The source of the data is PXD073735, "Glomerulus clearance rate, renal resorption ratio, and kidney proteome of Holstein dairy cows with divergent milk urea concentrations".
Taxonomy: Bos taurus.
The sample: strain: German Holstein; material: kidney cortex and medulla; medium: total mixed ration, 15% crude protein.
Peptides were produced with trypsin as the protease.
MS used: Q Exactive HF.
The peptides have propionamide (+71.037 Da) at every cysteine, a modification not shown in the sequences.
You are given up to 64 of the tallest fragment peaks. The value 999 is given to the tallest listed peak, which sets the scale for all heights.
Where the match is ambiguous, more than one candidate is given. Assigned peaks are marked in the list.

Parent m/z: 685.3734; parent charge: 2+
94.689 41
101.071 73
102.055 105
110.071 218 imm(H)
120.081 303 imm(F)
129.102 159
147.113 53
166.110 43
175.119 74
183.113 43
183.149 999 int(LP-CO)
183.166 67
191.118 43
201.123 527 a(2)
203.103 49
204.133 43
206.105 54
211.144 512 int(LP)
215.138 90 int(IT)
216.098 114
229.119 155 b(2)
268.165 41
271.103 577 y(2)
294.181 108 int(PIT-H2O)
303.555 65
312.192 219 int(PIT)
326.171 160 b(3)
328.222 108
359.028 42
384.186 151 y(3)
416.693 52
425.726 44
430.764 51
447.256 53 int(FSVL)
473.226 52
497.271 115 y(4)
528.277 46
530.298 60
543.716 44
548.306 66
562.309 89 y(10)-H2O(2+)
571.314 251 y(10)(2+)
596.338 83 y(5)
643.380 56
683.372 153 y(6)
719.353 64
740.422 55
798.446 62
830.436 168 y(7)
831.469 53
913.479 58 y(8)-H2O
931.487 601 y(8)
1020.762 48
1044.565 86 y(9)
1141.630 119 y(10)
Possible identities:
#1 DLPITFSVLIHD - near certain
Elemental formula: C64H100N14O19
Calculated monoisotopic mass: 1368.7289 Da
Precursor error: +2.4 ppm
Share of listed intensity explained: 75%
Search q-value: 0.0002
Protein match: Transmembrane glycoprotein NMB (GPNMB, A0AAA9T0T2)
Residues: 280-291
Organism: Bos taurus
Precursor neutral mass: 1368.732 Da
Cleavage: one end was not made by the enzyme
Stretches of unproven order: D1-L2, H11-D12